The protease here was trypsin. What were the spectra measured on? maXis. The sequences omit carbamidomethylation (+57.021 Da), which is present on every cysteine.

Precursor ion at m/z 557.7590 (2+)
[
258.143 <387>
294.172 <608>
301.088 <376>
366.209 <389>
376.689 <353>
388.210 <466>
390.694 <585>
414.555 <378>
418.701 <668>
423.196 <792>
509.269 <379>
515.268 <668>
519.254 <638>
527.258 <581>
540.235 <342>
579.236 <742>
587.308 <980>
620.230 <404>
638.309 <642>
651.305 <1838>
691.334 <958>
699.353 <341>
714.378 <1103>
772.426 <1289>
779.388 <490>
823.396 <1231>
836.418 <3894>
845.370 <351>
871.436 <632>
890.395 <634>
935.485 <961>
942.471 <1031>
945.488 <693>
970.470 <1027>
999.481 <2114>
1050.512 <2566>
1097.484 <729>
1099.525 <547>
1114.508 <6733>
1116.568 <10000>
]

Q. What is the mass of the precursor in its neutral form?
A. With 1.00728 as the proton mass, (m/z − 1.00728) × 2 = 1113.503 Da.

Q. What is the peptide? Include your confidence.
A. {"DYGKDLM(ox)EK": "very strong, 99%"}

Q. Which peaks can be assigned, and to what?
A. 1114.508 is precursor | 836.418 is y7 | 999.481 is y8 | 651.305 is y5 | 935.485 is y8-CH4SO | 423.196 is y3 | 579.236 is b5 | 519.254 is y4-NH3 | 779.388 is y6 | 258.143 is y2-H2O

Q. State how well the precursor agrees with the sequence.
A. m/z (calc) = 557.7579; error = +2.0 ppm.

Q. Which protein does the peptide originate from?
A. Apolipoprotein A-II (APOA2, P02652), residues 43 to 51.

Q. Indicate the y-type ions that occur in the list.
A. y3, y5, y6, y7 and y8.